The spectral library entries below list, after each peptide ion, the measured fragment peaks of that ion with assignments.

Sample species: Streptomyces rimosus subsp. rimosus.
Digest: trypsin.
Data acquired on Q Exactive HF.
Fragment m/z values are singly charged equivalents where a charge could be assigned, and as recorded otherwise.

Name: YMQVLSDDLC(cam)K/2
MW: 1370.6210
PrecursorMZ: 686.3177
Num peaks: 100
101.072 62 imm(Q)
102.056 9
104.053 10 imm(M)
110.072 22
120.081 41
129.066 6
129.103 33 y1-H2O
130.087 10 y1-NH3
133.044 5 imm(C(cam))
136.076 52 imm(Y)
143.118 7
147.113 29 y1
155.082 7
157.134 30
159.076 6
169.134 9
171.113 8
173.129 6
175.119 24
183.113 10
185.129 27
186.088 8
191.118 44
197.129 16
200.140 16
201.124 11
215.140 18
219.113 100
223.156 5
228.135 10
231.098 10
232.141 5
243.134 14
260.107 14
267.117 62 a2
272.165 10
273.120 26
277.118 9
295.112 20 b2
307.144 37 y2
318.094 9 int. SDD
330.111 8
343.235 85
344.151 7
348.157 29
353.221 5
359.174 5 int. MQV
386.205 14
401.203 9
413.221 5
420.229 17 y3
423.170 30 b3
429.249 6
431.178 12 int. LSDD
441.216 6
442.305 9
443.308 17
457.242 14
502.273 6
503.277 9
535.253 15 y4
557.323 11
571.274 6
614.330 11
650.279 12 y5
665.340 6
666.339 13
676.300 6
688.393 15
737.313 50 y6
752.370 17
753.373 59
758.378 5
762.325 7
796.404 15
798.482 5
799.479 12
800.483 30
816.427 7
832.398 6
850.399 62 y7
852.441 19
886.440 8
908.463 14
909.464 38
910.465 48
913.557 10
929.511 5
949.466 33 y8
998.503 7
1018.537 8
1022.549 42
1059.515 24 y9-H2O
1060.500 26 y9-NH3
1077.527 13 y9
1098.645 5
1152.593 10
1185.676 17
1248.710 16
1256.706 5
P(correct): 0.99

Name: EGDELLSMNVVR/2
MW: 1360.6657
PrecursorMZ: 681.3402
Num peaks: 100
101.070 4
102.054 14 a1
110.070 9
120.080 21
129.102 6
136.076 10
143.118 2
147.113 2
158.092 2 y1-NH3
159.075 2 a2
159.090 2
159.113 3
169.061 6 b2-H2O
169.097 2
169.133 2
171.113 2
173.056 3 int. GD
173.129 5 int. LS-CO
175.119 21 y1
183.149 5
185.056 2
185.127 2
187.072 3 b2
187.144 9
191.088 2
197.129 5
199.181 3 int. LL-CO
201.124 4 int. LS
211.145 4
213.087 2
215.139 8 int. EL-CO
217.081 2 int. DE-CO
223.154 2
227.174 2 int. LL
229.155 4
232.141 2
235.106 2
240.133 2
243.134 8 int. EL
245.077 21 int. DE
256.093 2
274.188 9 y2
283.142 3
284.088 24 b3-H2O
302.099 14 b3
330.128 2
333.125 2 int. SMN
340.188 5
352.151 2
358.161 6 int. DEL
369.177 2
370.161 3
373.254 3 y3
385.135 6
395.119 8
403.145 2 a4
413.130 25 b4-H2O
415.183 5 int. GDEL
431.141 9 b4
432.191 2 int. SMNV
453.272 6
462.199 3
470.273 2 y4-NH3
473.246 3
480.208 9
487.300 10 y4
498.219 4
499.203 6
508.202 2
516.231 4 a5
526.215 8 b5-H2O
544.223 4 b5
602.287 2
618.341 18 y5
631.311 2
644.336 2
678.396 4
688.347 2 y6-NH3
705.372 100 y6
715.374 3
747.376 2
800.451 3 y7-H2O
801.430 3 y7-NH3
818.457 92 y7
828.459 4
856.424 2
931.542 29 y8
936.442 2
962.534 2
991.524 3
1042.571 2 y9-H2O
1050.472 4
1060.582 9 y9
1064.500 2
1077.572 2
1078.559 4
1149.593 5
1164.561 2
1174.622 2
1175.617 6 y10
P(correct): 0.99

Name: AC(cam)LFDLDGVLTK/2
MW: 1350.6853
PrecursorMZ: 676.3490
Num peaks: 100
101.072 9
102.056 10
104.053 11
110.072 36
115.087 16
116.071 4
120.081 60 imm(F)
129.066 4
129.103 24 y1-H2O
130.066 5
130.087 6 y1-NH3
136.076 35
141.066 5
141.103 4
143.082 6
143.118 55
147.113 20 y1
155.082 6
157.134 8
159.092 13
159.113 6
169.098 10
169.134 10
171.077 12
171.113 26
171.149 4
173.093 5
175.119 17
183.113 5
183.149 6
185.129 7
185.165 14
187.072 5
187.109 5
187.144 15
191.088 7
197.129 8
201.087 4
201.124 5
202.082 6
203.066 6
204.081 26 a2
211.145 7
213.160 8
215.049 28
215.139 8
219.149 7
226.156 6
228.135 10
229.119 7
232.076 100 b2
233.166 6
242.114 7
244.166 26
246.128 16
248.162 16 y2
254.151 30
263.140 12
269.105 8
302.137 13
315.145 7
341.220 10
345.160 18 b3
361.245 28 y3
376.189 8 int. LFD
382.190 6
385.209 6 int. LDGV
386.221 7
401.165 6 int. DLDG
414.217 5
472.241 5
500.233 8
517.336 27 y5
584.263 7
615.286 10
619.308 5
632.367 13 y6
647.309 10
678.352 7
745.446 15 y7
746.322 10
747.335 6
760.383 8
779.358 8
785.395 10
812.435 7
825.430 6
860.475 34 y8
865.405 7
893.395 14
896.461 5
916.434 12
1007.543 56 y9
1061.485 8
1063.505 12
1105.606 25
1120.626 31 y10
1145.689 5
1351.756 49
1814.028 10
P(correct): 0.99

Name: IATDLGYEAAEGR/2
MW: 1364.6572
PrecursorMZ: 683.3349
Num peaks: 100
145.098 18
147.113 8
157.097 9
157.134 41 a2
171.150 4
173.093 15
175.120 27 y1
178.053 5
181.098 9
183.149 5
185.129 36 b2
187.144 5
191.087 11
201.124 12
211.145 4
212.103 5
213.160 4
217.083 8
226.156 5
229.119 7
230.114 16
232.141 11 y2
242.150 4
244.094 11
244.167 21
270.108 7 int. ATD-H2O
272.124 29 int. EAA
286.139 7 int. DLG
286.176 11 b3
288.119 12 int. ATD
301.152 4
331.210 5
348.158 4
357.174 7
357.215 4
361.185 4 y3
373.211 6 a4
383.194 9 b4-H2O
401.205 21 b4
432.222 10 y4
486.299 4
503.260 26 y5
540.266 7
543.293 7
544.317 5
576.276 6
577.305 9
577.799 9
597.282 9
615.284 4
618.293 4
628.302 8
629.307 8
632.302 38 y6
654.317 5
656.343 7
673.363 10
675.335 11
698.847 6
715.376 16
723.342 4
749.354 6
772.436 16
789.423 4
795.367 15 y7
796.370 25
811.397 4
852.386 48 y8
853.388 100
870.406 6
880.504 5
881.498 12
882.508 14
883.497 5
889.449 5
890.475 8
903.452 6
915.481 4
923.473 49
965.472 10 y9
966.472 36
971.448 6
1014.541 4
1015.519 4
1036.552 4
1080.515 8
1081.501 30
1164.606 10
1182.549 48
1194.627 76
1253.592 22
1293.662 8
1364.697 6
1368.661 62
1376.659 25
1495.728 6
1523.731 22
1559.755 7
1673.808 7
1691.825 22
P(correct): 0.99

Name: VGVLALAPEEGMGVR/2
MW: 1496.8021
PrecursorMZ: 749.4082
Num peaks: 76
129.101 3 a2
136.074 2
157.098 5 b2
157.134 2 int. LA-CO
171.113 1
175.119 6 y1
183.113 1
185.129 6 int. LA
185.165 2 int. VL-CO
201.124 3
211.145 5
213.160 2 int. VL
225.161 2
227.103 1 int. PE
228.135 2
228.170 2 a3
229.119 7
239.176 3
242.150 1
244.094 1
256.166 21 b3
270.182 10 int. GVL
282.182 3 int. LAP
284.197 4 int. VLA
296.198 1
298.209 8
313.222 4
324.228 3
327.204 6
341.217 20 int. GVLA
341.255 4 a4
352.260 2
355.235 3
369.251 5 b4
395.267 8
409.280 2
412.252 4
412.292 4 a5
423.298 1
426.313 3
427.195 2
437.314 1
440.288 10 b5
454.303 7
466.303 3
478.267 1
480.314 1
483.330 2
497.346 2
508.350 4
511.325 5
519.272 9 y5
525.334 6
553.372 3 b6
648.315 7 y6
710.495 3
711.496 8
777.359 2 y7
815.391 1
839.558 1
856.389 1
857.388 4 y8-NH3
874.411 100 y8
927.439 1 y9-H2O
928.422 2 y9-NH3
945.448 59 y9
953.606 2
1011.512 3
1040.651 3
1052.611 1
1058.533 44 y10
1129.570 37 y11
1137.685 14
1139.702 1
1242.655 10 y12
1269.720 1
P(correct): 0.99